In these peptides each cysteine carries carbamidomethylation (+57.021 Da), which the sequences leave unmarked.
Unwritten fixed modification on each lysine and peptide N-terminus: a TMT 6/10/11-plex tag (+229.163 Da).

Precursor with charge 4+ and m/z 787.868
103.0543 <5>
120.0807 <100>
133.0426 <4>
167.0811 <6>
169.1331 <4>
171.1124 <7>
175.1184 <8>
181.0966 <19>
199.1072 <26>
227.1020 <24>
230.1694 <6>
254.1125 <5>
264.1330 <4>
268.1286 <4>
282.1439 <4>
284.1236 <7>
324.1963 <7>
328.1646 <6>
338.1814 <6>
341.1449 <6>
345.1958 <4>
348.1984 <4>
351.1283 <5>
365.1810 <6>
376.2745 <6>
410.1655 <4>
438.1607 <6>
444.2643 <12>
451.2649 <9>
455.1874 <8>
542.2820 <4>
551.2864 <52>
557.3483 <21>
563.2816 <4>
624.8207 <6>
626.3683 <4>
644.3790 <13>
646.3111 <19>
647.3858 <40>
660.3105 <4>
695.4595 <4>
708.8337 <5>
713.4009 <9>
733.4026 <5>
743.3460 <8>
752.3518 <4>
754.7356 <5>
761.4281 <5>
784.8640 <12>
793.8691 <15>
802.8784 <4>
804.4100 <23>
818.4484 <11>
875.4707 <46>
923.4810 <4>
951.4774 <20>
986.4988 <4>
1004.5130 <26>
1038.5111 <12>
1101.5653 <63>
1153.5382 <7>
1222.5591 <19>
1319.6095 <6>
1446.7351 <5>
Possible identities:
1. DVLSCFSDS(+79.97)PPSTPTFPEGGNPVLYR (prob. 98%)
Mods: phosphorylation on S9
Intensity explained: 81%
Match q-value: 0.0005
Taxon: Danio rerio
Residues the ladder does not order: S9-T13, P14-T15, P22-V23
Identified fragments:
- immonium F, 120.0807
- immonium C(cam), 133.0426
- int TP-CO, 171.1124
- y1, 175.1184
- int TP-H2O, 181.0966
- int TP, 199.1072
- int PE, 227.1020
- intact tag, 230.1694
- int PPS-H2O, 264.1330
- int PPS, 282.1439
- int PEG, 284.1236
- y5++, 324.1963
- y2, 338.1814
- int PEGG, 341.1449
- b1, 345.1958
- b2, 444.2643
- y3, 451.2649
- int PEGGN, 455.1874
- y10-H2O++, 542.2820
- y10++, 551.2864
- b3, 557.3483
- y11++, 624.8207
- b4-H2O, 626.3683
- b4, 644.3790
- y5, 647.3858
- y6, 761.4281
- b5, 804.4100
- y7, 818.4484
- y8, 875.4707
- a6, 923.4810
- b6, 951.4774
- y9-H2O, 986.4988
- y9, 1004.5130
- b7, 1038.5111
- y10, 1101.5653
- b8, 1153.5382
- b9-H3PO4, 1222.5591
- b10-H3PO4, 1319.6095
- y13, 1446.7351

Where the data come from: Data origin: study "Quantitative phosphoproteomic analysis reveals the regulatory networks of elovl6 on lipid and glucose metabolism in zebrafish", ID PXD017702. The origin of the sample is Danio rerio. The sample: material: liver; extract: IMAC phosphopeptide enrichment; tmt mix: wild type and elovl6 knockout livers. Proteins were cut into peptides with trypsin. Note that the data were acquired on Q Exactive Plus with HCD fragmentation.